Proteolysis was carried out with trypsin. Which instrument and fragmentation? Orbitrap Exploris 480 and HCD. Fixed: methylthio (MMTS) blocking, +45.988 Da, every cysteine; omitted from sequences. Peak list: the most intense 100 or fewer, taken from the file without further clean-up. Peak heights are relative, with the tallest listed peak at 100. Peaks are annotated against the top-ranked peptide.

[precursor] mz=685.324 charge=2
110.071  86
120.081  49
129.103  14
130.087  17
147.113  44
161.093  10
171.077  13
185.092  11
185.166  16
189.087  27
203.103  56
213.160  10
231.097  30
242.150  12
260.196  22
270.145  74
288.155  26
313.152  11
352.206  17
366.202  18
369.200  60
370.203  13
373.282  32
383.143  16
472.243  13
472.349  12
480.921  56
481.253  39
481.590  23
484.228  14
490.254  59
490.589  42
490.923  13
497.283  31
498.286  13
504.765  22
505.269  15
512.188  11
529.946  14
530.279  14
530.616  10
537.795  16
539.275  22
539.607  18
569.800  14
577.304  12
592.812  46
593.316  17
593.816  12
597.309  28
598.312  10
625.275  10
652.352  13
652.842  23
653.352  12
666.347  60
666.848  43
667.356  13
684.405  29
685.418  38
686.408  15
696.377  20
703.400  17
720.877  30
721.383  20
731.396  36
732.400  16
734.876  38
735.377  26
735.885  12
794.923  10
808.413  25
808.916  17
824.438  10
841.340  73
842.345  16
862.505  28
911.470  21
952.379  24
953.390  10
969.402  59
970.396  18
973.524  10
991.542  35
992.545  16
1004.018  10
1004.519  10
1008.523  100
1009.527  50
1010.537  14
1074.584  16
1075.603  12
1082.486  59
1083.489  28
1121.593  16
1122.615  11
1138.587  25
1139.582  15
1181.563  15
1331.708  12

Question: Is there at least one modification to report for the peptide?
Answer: The answer is no.

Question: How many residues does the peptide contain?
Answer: Number of residues: 12.

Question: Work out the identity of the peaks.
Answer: 129.103 -> y_1-H2O, 130.087 -> y_1-NH3, 147.113 -> y_1, 161.093 -> a_2, 171.077 -> b_2-H2O, 189.087 -> b_2, 270.145 -> b_3-H2O, 288.155 -> b_3, 383.143 -> y_3, 512.188 -> y_4, 625.275 -> y_5, 841.340 -> y_7, 842.345 -> y_7 isotope, 952.379 -> y_8-NH3, 953.390 -> y_8-NH3 isotope, 969.402 -> y_8, 1082.486 -> y_9, 1083.489 -> y_9 isotope, 1181.563 -> y_10

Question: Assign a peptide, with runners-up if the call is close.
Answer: STVLQSELESCK
How sure: firm
Another precursor seems to contribute: TEM(ox)ENEFVLIK, charge 2, m/z 684.84; its peaks: 231.097 -> b_2, 260.196 -> y_2, 373.282 -> y_3, 472.349 -> y_4, 862.505 -> y_7, 991.542 -> y_8, 1138.587 -> y_9